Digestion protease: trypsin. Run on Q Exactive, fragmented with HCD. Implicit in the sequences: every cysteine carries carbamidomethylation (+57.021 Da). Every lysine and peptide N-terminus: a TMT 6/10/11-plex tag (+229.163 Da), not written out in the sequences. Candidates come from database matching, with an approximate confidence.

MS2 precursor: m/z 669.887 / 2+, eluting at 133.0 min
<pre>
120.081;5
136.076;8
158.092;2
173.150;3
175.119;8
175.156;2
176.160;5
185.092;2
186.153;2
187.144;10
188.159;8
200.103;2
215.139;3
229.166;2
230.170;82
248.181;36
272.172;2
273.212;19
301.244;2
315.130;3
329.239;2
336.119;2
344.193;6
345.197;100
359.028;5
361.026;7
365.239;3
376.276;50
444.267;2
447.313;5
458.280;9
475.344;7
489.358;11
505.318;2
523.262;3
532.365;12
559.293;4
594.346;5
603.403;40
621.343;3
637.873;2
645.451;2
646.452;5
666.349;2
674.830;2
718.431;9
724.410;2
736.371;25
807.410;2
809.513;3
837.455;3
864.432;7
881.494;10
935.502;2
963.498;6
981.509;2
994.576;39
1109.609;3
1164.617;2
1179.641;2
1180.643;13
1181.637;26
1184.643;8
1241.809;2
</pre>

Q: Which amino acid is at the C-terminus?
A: K, that is, lysine.

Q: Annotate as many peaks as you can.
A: b1 (345.197); whole tag (230.170); y1 (376.276); y4 (603.403); y7 (994.576); b4 (736.371); y3 (532.365); y6 (881.494); b2 (458.280); y5 (718.431); imm Y (136.076); b6 (864.432); y2 (475.344); b7 (963.498); b3 (621.343); b5 (807.410); a7 (935.502)

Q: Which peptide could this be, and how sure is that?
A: DLYDAGVK - confident